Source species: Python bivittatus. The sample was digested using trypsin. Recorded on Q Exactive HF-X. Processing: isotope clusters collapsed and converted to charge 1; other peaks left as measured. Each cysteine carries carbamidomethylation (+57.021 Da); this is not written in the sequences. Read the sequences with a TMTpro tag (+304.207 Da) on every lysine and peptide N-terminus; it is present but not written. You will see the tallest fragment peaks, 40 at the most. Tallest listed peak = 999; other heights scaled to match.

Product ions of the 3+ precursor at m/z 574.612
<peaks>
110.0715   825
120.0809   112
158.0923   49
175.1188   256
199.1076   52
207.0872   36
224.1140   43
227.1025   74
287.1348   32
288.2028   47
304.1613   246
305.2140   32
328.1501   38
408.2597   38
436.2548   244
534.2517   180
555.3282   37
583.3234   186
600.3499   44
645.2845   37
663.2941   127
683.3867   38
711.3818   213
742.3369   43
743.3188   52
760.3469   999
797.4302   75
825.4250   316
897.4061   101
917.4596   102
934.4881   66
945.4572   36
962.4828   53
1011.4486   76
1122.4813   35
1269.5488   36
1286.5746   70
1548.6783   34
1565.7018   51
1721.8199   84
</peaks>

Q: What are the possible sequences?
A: MFQNHPETQ[Deamidated]ER, 98%

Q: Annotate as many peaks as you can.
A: 110.07: immonium H, 120.08: immonium F, 158.09: y1-NH3, 175.12: y1, 199.11: PE-CO internal, 227.10: PE internal, 287.13: y2-NH3, 304.16: y2, 305.21: tag ion, 328.15: PET internal, 408.26: a1, 436.25: b1, 534.25: y4, 555.33: a2, 583.32: b2, 645.28: y5-H2O, 663.29: y5, 683.39: a3, 711.38: b3, 742.34: y6-H2O, 743.32: y6-NH3, 760.35: y6, 797.43: a4, 825.43: b4, 897.41: y7, 934.49: a5, 945.46: b5-NH3, 962.48: b5, 1011.45: y8, 1122.48: y9-NH3, 1269.55: y10-NH3, 1286.57: y10, 1721.82: precursor

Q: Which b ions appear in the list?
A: b1, b2, b3, b4 and b5.